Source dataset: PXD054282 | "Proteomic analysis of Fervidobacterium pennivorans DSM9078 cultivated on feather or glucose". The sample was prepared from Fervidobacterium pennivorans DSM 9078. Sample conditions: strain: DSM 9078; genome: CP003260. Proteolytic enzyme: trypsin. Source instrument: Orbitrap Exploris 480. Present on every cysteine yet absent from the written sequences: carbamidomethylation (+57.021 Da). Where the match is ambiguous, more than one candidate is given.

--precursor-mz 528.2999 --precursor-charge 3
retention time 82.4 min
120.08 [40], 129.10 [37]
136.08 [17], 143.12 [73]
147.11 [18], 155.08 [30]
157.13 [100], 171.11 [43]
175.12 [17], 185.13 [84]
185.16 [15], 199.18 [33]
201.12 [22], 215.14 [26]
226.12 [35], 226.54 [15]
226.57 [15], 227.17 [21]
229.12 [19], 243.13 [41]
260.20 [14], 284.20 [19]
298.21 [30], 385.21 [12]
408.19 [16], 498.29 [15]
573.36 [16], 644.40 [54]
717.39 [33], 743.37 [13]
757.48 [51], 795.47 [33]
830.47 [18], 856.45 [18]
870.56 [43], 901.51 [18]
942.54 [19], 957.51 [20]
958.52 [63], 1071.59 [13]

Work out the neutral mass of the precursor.
1581.878 Da, the result of (m/z minus 1.00728) times 3.

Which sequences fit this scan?
  AVIEVEFPYFIKK	almost certain

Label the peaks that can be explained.
147.11 = y1, 795.47 = y6, 942.54 = y7, 1071.59 = y8, 171.11 = b2, 284.20 = b3, 129.10 = y1-H2O, 143.12 = a2, 408.19 = int FPY, 120.08 = F immonium, 136.08 = Y immonium
Looks chimeric with: AIILAAIELK (2+, m/z 527.85): 185.13 = b2, 260.20 = y2, 298.21 = b3, 573.36 = y5, 644.40 = y6, 757.48 = y7, 870.56 = y8